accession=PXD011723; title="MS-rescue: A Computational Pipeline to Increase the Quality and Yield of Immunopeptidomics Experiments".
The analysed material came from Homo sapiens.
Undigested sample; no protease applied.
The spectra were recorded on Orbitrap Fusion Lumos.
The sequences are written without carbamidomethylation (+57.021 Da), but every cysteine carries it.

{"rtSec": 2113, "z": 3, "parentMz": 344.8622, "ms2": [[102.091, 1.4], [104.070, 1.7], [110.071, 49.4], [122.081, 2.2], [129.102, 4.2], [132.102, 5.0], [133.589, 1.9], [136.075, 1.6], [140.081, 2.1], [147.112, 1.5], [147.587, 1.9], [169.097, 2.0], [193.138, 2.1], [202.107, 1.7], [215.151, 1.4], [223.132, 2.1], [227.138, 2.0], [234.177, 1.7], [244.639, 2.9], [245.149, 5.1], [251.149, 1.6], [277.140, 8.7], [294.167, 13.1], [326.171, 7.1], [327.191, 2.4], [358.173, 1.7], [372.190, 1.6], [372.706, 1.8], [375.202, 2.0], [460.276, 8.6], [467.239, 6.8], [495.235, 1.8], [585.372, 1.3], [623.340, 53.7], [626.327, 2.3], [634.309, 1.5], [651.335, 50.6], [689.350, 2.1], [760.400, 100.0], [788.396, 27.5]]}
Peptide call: HRPPYHLL
Match probability: 98%
PTMs: none
Monoisotopic mass: 1031.5665 Da
Explained intensity: 84%
Cleavages seen: 5 of 7
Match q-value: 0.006
From protein: Enhancer of mRNA-decapping protein 4 (EDC4, Q6P2E9)
Taxon: Homo sapiens
Residues whose order the peaks leave open: H1-R2
Assignments:
a6	760.40
a5	623.34
b5	651.34
imm. H	110.07
b6	788.40
b2	294.17
b2-NH3	277.14
b5(2+)	326.17
y1	132.10
b4(2+)	244.64
b2(2+)	147.59
internal PPYH	495.24
internal PPY	358.17
internal HL	251.15
imm. Y	136.08
b5-NH3	634.31